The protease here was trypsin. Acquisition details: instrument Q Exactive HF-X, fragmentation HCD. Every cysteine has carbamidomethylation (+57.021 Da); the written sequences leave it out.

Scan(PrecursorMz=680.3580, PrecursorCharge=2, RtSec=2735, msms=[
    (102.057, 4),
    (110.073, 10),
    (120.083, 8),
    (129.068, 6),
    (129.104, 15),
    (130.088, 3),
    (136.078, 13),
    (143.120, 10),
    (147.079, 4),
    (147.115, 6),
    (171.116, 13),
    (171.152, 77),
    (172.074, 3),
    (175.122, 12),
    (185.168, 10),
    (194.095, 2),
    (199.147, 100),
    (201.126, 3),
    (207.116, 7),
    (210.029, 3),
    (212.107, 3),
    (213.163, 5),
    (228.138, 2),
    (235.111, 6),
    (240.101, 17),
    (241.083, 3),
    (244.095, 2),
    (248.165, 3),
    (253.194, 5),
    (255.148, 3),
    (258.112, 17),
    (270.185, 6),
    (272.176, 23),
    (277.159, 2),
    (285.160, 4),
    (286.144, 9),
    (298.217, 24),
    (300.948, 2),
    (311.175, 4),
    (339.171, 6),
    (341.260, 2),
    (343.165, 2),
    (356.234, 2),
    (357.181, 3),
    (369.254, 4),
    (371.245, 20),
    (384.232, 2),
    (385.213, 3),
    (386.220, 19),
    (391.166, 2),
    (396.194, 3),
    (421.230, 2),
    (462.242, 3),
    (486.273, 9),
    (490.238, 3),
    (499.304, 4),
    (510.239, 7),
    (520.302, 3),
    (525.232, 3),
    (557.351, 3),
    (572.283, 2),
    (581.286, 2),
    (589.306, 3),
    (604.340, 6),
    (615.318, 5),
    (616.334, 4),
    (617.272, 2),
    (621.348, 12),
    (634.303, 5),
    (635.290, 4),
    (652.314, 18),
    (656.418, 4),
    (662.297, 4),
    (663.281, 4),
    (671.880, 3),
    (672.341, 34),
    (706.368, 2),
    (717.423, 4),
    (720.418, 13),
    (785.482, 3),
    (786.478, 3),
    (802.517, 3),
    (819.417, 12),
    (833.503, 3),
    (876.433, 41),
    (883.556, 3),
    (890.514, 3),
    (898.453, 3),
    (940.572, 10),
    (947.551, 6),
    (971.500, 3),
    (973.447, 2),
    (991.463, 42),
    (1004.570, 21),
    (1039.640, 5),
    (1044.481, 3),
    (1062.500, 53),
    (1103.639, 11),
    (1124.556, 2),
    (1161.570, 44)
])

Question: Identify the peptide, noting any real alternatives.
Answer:
  VVVADGFGEDVPR - high, 99%

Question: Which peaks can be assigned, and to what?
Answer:
imm. E	102.06
imm. F	120.08
internal VA-28	143.12
internal VA	171.12
a2	171.15
y1	175.12
b2	199.15
internal ADG	244.10
y2-17	255.15
internal VVA	270.19
y2	272.18
internal VAD	286.14
b3	298.22
a4	341.26
internal VADG	343.17
b4	369.25
y3	371.25
internal VVAD	385.21
internal ADGF	391.17
y4	486.27
y11-18^2	572.28
y11^2	581.29
y5	615.32
y6	672.34
y7	819.42
y8	876.43
y9-18	973.45
y9	991.46
y10-18	1044.48
y10	1062.50
y11	1161.57

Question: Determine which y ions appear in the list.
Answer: y1, y2, y3, y4, y5, y6, y7, y8, y9, y10 and y11.

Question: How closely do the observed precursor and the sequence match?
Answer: Theoretical m/z 680.3488; mass error +13.5 ppm.

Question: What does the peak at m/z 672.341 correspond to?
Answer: Peak m/z 672.341 -> y6: the last 6 residues (GEDVPR), charge 1+.